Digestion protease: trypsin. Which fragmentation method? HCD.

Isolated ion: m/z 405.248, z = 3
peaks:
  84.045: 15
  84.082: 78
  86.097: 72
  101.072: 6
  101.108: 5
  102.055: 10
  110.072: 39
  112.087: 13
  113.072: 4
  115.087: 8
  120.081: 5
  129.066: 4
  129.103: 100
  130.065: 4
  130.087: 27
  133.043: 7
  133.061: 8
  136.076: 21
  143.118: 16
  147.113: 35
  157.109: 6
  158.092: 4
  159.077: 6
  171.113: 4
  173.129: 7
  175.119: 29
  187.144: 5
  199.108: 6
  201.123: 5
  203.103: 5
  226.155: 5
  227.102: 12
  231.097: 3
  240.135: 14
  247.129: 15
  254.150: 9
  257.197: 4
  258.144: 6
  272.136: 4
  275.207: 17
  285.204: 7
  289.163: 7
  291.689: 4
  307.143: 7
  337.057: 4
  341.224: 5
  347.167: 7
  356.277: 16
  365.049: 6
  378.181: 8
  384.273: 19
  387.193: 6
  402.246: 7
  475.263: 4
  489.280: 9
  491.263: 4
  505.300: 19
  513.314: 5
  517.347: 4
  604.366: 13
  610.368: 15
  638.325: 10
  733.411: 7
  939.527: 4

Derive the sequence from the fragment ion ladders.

Precursor neutral mass is 1212.722 Da (m/z 405.248, charge state 3+).

y series, reading in from the C-terminus, initial value water plus a proton (19.018):
y1 147.113: +128.095 = K
y2 275.207: +128.094 = K
y4 505.300: +230.093 = maybe E + T, or M + V; order not shown
y5 604.366: +99.066 = V
y6 733.411: +129.045 = E
The whole peptide (MH+) lies 480.32 above the last y ion, matching a stretch that the mass alone does not identify

b series, read from the N-terminus, beginning at a proton (1.007):
b2 285.204: +284.197 = maybe K + R; order not shown
b3 384.273: +99.069 = V
b5 610.368: +226.095 = maybe E + P; order not shown
b ion 939.527: +329.159 = a stretch that the mass alone does not identify
Subtract the last b ion from the whole peptide (MH+, less water): 256.19 = possibly K + K

Given the precursor mass, the b ion at 384.273 and the y ion at 733.411 break bonds that are 97.05 apart: P

Reading, N- to C-terminus: [gap 284.197]VPEV[gap 230.093]KK (unresolved stretches are given as masses).

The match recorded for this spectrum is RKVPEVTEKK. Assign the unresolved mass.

284.197 Da is RK, whose residues add up to 284.196.
230.093 Da is TE, whose residues add up to 230.090.
Whole peptide: calculated 1212.719 Da, measured 1212.722.

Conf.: confident
Matched peaks: [(84.045, "immonium E-18"), (84.082, "immonium K-17"), (101.108, "immonium K"), (102.055, "immonium E"), (112.087, "immonium R-17"), (129.103, "y1-18"), (130.087, "y1-17"), (147.113, "y1"), (257.197, "y2-18"), (275.207, "y2"), (285.204, "b2"), (356.277, "a3"), (384.273, "b3"), (505.300, "y4"), (604.366, "y5"), (610.368, "b5"), (733.411, "y6"), (939.527, "b8")]